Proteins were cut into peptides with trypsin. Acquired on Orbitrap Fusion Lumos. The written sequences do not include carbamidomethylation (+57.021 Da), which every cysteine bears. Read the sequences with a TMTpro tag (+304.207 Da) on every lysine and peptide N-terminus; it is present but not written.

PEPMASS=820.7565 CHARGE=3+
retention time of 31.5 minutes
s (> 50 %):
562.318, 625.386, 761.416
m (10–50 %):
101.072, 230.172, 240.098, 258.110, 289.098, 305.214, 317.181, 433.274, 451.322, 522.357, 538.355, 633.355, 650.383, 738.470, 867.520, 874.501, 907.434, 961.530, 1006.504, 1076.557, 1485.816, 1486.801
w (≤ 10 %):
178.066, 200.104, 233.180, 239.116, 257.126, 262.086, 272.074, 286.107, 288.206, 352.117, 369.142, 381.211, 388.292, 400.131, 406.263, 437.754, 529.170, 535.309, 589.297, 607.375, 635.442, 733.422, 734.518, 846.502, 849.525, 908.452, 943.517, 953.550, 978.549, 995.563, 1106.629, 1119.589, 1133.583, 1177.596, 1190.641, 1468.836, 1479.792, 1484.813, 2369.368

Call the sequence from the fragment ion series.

With m/z 820.7565 and charge 3+, the precursor has a neutral mass of 2459.248 Da.

y ladder, read from the C-terminal end, beginning with water plus a proton (19.018):
y1 451.322: +432.304 = K(+304.21)
y2 538.355: +87.033 = S
y3 625.386: +87.031 = S
y4 738.470: +113.084 = L/I
y5 867.520: +129.050 = E
From the end of the y ladder to the whole peptide (MH+): 1592.73 = a gap (residues unknown)

b series, read from the N-terminus, starting from a proton (1.007):
b ion 433.274: +432.267 = a gap (could be Q, or A + G, after taking off the terminal +304.21, in either order)
b ion 562.318: +129.044 = E
b ion 633.355: +71.037 = A
b ion 761.416: +128.061 = Q
b ion 874.501: +113.085 = L/I
b ion 961.530: +87.029 = S
b ion 1076.557: +115.027 = D
b ion 1177.596: +101.039 = T

Joining the ladders at b 1177.596 and y 867.520: 416.15 = a gap (residues unknown)

The steps fix <gap 432.267>EAQLSDT<gap 416.15>ELSSK, where a mass stands for residues that they leave open. I and L are not distinguished.

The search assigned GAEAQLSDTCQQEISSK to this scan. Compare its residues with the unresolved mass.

432.267 = [+304.2071]-GA (calculated 432.266)
416.15 = C[+57.0215]QQ (calculated 416.148)
The peptide's calculated mass is 2459.246 Da.

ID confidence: almost certain
Explained peaks: 451.32: y1, 538.36: y2, 625.39: y3, 738.47: y4, 867.52: y5, 433.27: b2, 562.32: b3, 633.36: b4, 761.42: b5, 874.50: b6, 961.53: b7, 1076.56: b8, 1177.60: b9, 607.38: y3-H2O, 978.55: y6-NH3, 943.52: b7-H2O, 733.42: a5, 846.50: a6, 200.10: internal-AQ, 240.10: internal-QE-H2O, 257.13: internal-QQ, 258.11: internal-QE, 262.09: internal-TC, 289.10: internal-CQ, 101.07: Q immonium, 305.21: cleaved tag
Another precursor seems to contribute: TEQEDVLAK, charge 2, m/z 820.98; its peaks: 522.36: y2, 535.31: b2, 635.44: y3, 907.43: b5, 1006.50: b6, 1119.59: b7